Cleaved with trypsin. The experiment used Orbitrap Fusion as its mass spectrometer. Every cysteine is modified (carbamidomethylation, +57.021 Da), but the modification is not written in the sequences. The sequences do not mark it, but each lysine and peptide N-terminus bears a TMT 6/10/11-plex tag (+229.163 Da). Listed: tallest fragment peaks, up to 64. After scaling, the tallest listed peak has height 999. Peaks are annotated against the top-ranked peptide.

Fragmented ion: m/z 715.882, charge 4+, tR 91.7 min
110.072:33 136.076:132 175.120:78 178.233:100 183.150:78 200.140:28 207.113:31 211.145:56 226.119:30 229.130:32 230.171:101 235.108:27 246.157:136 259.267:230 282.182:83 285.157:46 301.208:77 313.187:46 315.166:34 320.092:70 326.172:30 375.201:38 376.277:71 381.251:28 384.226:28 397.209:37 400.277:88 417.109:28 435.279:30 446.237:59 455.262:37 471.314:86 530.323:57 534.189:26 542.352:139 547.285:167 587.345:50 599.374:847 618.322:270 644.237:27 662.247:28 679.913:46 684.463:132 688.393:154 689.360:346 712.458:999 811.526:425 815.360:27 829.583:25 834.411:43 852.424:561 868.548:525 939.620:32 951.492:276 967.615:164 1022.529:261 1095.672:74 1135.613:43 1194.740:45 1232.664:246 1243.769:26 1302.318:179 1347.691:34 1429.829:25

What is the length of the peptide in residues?
The peptide has 27 residues.

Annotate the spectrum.
* 175.120 = y1
* 246.157 = y2
* 375.201 = y3
* 446.237 = y4
* 547.285 = y5
* 618.322 = y6
* 689.360 = y7
* 852.424 = y8
* 951.492 = y9
* 1022.529 = y10
* 1135.613 = y11
* 1232.664 = y12
* 1347.691 = y13
* 301.208 = b1
* 400.277 = b2
* 471.314 = b3
* 542.352 = b4
* 599.374 = b5
* 712.458 = b6
* 811.526 = b7
* 868.548 = b8
* 967.615 = b9
* 1095.672 = b10
* 1194.740 = b11
* 229.130 = y2-NH3
* 834.411 = y8-H2O
* 684.463 = a6
* 939.620 = a9
* 183.150 = internal-PL-CO
* 207.113 = internal-YA-CO
* 211.145 = internal-PL
* 235.108 = internal-YA
* 282.182 = internal-PLA
* 285.157 = internal-GVQ
* 313.187 = internal-AAGI
* 315.166 = internal-AATA
* 320.092 = internal-DGM[Oxidation]
* 326.172 = internal-DPL
* 381.251 = internal-PLAV
* 384.226 = internal-VGVQ
* 397.209 = internal-DPLA
* 136.076 = immonium Y
* 230.171 = tag ion

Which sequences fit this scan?
1) AVAAGIVGVQVDGM[Oxidation]DPLAVYAATAEAR - 0.99

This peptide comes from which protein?
Pyruvate dehydrogenase E1 component subunit alpha (pdhA, P21881), residues 226 to 252.

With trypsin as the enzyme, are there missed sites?
None.